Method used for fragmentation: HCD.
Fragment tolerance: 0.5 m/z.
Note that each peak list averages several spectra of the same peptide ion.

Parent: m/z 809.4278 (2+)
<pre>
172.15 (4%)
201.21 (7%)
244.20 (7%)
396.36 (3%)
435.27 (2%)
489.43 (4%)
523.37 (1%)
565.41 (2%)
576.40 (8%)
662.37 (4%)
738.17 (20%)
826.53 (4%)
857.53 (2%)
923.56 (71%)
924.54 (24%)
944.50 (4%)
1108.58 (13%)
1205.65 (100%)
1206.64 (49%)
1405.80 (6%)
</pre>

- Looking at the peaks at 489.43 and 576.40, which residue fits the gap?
  Between the peaks lies a gap of 86.97, matching serine (S), for which the residue mass is 87.03.

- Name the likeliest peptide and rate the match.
  VLSLPGQPSYSSASPK - 99%

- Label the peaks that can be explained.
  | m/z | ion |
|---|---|
| 244.20 | y(2) |
| 396.36 | b(4)-NH3 |
| 489.43 | y(5) |
| 576.40 | y(6) |
| 826.53 | y(8) |
| 923.56 | y(9) |
| 924.54 | y(9) M+1 |
| 1108.58 | y(11) |
| 1205.65 | y(12) |
| 1206.64 | y(12) M+1 |
| 1405.80 | y(14) |

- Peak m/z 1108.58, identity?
  That peak, m/z 1108.58, is y(11): the last 11 residues (GQPSYSSASPK), charge 1+.

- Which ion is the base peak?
  The ion at m/z 1205.65 is y(12), corresponding to the last 12 residues (PGQPSYSSASPK), charge 1+.

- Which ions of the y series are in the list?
  y2, y5, y6, y8, y9, y11, y12 and y14.